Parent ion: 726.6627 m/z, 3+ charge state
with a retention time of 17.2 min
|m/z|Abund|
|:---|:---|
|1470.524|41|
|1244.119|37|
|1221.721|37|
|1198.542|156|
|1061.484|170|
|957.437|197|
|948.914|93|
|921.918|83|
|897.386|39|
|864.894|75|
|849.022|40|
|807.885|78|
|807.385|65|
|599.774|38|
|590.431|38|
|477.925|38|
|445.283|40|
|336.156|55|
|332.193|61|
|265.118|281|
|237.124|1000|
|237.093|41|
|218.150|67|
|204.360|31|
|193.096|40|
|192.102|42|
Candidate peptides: {"TYANDSTNIHGDNNTDLNAK": "probable, 90%"}
Mods: none | Formula: C88H136N28O37 | Precursor mass error: +1.9 ppm | Bonds covered: 9 of 19
Annotation:
mz,ion
218.150,y2
332.193,y3
445.283,y4
1061.484,y10
1198.542,y11
599.774,y11²⁺
807.385,y15²⁺
864.894,y16²⁺
921.918,y17²⁺
957.437,y18²⁺
265.118,b2
336.156,b3
948.914,y18-NH3²⁺
237.124,a2
807.885,y15²⁺ 13C

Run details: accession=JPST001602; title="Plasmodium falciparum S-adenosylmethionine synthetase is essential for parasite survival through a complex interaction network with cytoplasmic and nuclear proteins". Recorded for this sample: organism: Plasmodium falciparum; strain: NF54; extract: streptavidin pull-down of biotinylated proteins; method: nanoLC-MS/MS Orbitrap Exploris 480 DDA positive mode. The enzyme used for digestion was trypsin. The fragments were produced by HCD.